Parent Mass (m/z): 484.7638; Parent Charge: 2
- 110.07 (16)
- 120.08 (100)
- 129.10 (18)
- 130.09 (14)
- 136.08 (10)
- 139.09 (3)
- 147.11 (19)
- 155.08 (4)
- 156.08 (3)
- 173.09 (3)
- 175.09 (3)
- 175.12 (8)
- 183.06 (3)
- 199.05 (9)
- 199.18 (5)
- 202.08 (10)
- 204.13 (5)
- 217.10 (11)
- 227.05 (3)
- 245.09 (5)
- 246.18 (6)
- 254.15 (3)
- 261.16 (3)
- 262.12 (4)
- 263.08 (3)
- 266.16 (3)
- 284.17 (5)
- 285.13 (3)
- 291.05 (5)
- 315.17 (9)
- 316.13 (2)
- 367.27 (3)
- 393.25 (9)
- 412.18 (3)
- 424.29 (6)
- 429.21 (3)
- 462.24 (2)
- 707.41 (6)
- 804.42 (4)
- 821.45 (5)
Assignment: FNSNIFVK (prob. 99%)
Elemental formula: C46H69N11O12 | Matched intensity: 65% | Bond coverage: 5 of 7 | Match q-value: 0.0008
Annotation:
- 110.07 (16) <?>
- 120.08 (100) <imm(F)>
- 129.10 (18) <y1-H2O>
- 130.09 (14) <y1-NH3>
- 136.08 (10) <?>
- 139.09 (3) <?>
- 147.11 (19) <y1>
- 155.08 (4) <?>
- 156.08 (3) <?>
- 173.09 (3) <?>
- 175.09 (3) <?>
- 175.12 (8) <?>
- 183.06 (3) <?>
- 199.05 (9) <?>
- 199.18 (5) <?>
- 202.08 (10) <int NS>
- 204.13 (5) <?>
- 217.10 (11) <?>
- 227.05 (3) <?>
- 245.09 (5) <b2-NH3>
- 246.18 (6) <y2>
- 254.15 (3) <?>
- 261.16 (3) <int IF>
- 262.12 (4) <b2>
- 263.08 (3) <?>
- 266.16 (3) <?>
- 284.17 (5) <?>
- 285.13 (3) <?>
- 291.05 (5) <?>
- 315.17 (9) <int SNI>
- 316.13 (2) <int NSN>
- 367.27 (3) <?>
- 393.25 (9) <y3>
- 412.18 (3) <?>
- 424.29 (6) <?>
- 429.21 (3) <int NSNI>
- 462.24 (2) <int SNIF>
- 707.41 (6) <y6>
- 804.42 (4) <y7-NH3>
- 821.45 (5) <y7>

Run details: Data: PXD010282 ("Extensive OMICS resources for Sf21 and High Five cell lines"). The study covers Spodoptera frugiperda and Trichoplusia ni. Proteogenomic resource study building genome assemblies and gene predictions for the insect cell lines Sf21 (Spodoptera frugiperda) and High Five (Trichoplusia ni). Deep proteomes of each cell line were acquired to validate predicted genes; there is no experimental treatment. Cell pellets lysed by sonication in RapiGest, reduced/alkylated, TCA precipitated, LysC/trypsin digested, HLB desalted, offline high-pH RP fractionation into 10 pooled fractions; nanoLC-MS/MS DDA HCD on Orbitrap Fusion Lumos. Sample details: strain: Sf21; material: cells; extract: tryptic peptides, high pH reversed-phase prefractionated; method: MaxQuant Andromeda peak list, HCD FTMS. Enzyme: trypsin. Processing: isotope clusters collapsed and converted to charge 1; other peaks left as measured.